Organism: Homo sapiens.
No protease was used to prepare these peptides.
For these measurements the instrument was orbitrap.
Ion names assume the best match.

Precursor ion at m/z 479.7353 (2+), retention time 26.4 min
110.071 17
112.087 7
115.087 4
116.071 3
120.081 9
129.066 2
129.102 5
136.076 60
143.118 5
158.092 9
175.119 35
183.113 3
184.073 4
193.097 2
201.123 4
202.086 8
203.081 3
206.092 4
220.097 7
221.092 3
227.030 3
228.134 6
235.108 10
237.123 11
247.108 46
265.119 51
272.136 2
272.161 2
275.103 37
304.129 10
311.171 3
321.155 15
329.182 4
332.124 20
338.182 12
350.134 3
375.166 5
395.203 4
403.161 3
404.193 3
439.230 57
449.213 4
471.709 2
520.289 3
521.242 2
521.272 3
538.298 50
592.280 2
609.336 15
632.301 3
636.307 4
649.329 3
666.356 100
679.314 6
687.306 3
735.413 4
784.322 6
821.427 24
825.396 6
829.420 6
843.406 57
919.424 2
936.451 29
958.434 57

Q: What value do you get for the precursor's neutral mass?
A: Multiplying (m/z − 1.00728) by 2 gives a neutral mass of 957.456 Da.

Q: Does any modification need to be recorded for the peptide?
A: No, none.

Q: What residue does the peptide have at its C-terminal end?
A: Arginine (R)

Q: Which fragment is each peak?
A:
175.119 y1 +R
338.182 y2 +Y
439.230 y3 +T
538.298 y4 +V
609.336 y5 +A
666.356 y6 +G
829.420 y7 +Y
350.134 b3 +EYG
158.092 y1-NH3
321.155 y2-NH3
520.289 y4-H2O
521.272 y4-NH3
649.329 y6-NH3
275.103 b2-H2O
332.124 b3-H2O
403.161 b4-H2O
265.119 a2
129.066 internal GA
183.113 internal VT-H2O
193.097 internal YG-CO
201.123 internal VT
221.092 internal YG
228.134 internal GAV
272.161 internal AVT
329.182 internal GAVT
112.087 Imm-R-NH3
136.076 Imm-Y

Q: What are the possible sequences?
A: EYGAVTYR
Match confidence: 99%

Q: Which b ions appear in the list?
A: b3.

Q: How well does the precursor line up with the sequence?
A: Calc. m/z 479.7351, error +0.5 ppm.

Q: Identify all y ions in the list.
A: y1, y2, y3, y4, y5, y6 and y7.

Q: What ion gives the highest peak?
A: The peak at m/z 666.356 is assigned to y6, which represents the last 6 residues (GAVTYR), charge 1+.